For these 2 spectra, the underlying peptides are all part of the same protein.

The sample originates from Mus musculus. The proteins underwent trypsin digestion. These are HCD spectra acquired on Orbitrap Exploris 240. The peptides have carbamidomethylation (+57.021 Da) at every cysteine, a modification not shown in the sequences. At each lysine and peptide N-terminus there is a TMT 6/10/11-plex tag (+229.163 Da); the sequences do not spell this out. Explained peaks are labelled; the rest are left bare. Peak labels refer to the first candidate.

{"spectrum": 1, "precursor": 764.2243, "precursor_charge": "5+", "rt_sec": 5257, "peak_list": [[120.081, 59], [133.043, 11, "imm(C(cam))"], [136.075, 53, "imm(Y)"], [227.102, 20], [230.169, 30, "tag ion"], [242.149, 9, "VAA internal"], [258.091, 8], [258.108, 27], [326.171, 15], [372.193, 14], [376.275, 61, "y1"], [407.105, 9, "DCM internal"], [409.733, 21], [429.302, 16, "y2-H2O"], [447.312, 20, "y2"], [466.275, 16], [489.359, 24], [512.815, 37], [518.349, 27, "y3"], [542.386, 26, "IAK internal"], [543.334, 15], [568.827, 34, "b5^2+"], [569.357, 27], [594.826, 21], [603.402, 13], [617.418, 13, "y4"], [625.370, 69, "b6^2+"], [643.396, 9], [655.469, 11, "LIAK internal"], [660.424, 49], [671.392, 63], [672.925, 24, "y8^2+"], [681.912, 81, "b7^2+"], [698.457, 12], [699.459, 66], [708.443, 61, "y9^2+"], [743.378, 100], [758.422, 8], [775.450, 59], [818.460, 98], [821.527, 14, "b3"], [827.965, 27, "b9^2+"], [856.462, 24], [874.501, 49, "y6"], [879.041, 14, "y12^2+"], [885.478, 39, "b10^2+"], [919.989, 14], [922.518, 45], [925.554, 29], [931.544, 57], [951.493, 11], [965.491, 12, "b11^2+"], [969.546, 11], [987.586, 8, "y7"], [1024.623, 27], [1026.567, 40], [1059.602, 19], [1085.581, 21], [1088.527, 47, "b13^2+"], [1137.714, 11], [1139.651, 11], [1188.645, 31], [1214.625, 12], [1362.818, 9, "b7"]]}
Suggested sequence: AKYWELIYEDCMDLIAKLPCVAAK [confident, 99%]

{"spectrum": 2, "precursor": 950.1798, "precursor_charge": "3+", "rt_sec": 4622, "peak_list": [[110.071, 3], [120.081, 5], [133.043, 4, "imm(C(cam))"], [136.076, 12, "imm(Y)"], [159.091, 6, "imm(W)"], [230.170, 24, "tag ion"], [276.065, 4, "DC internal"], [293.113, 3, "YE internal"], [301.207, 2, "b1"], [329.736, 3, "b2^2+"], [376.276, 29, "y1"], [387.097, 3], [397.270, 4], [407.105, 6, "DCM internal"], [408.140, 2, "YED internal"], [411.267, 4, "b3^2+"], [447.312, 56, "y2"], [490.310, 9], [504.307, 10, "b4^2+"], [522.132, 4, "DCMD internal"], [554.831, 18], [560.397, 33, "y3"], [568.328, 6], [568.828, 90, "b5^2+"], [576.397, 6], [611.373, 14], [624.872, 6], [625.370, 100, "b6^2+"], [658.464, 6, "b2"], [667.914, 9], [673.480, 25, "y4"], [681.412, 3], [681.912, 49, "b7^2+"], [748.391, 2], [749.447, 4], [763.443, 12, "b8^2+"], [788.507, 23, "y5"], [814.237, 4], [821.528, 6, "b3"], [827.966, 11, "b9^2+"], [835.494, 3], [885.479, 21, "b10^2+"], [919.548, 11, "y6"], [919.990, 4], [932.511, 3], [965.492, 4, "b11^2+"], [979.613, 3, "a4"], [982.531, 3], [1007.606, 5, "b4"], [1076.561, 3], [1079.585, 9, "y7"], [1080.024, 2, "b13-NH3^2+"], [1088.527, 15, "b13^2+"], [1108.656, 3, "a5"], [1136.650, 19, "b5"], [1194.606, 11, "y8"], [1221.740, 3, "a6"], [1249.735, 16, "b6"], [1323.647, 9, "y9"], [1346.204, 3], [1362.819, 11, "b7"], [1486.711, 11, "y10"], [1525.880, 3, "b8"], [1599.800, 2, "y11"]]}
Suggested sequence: AKYWELIYEDCMDLIAK [confident, 99%]

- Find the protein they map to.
  Citrate synthase, mitochondrial (Cs, Q9CZU6).

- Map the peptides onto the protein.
  AKYWELIYEDCMDLIAK (192-208), AKYWELIYEDCMDLIAKLPCVAAK (192-215).

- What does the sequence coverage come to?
  24 out of 464 residues (5%).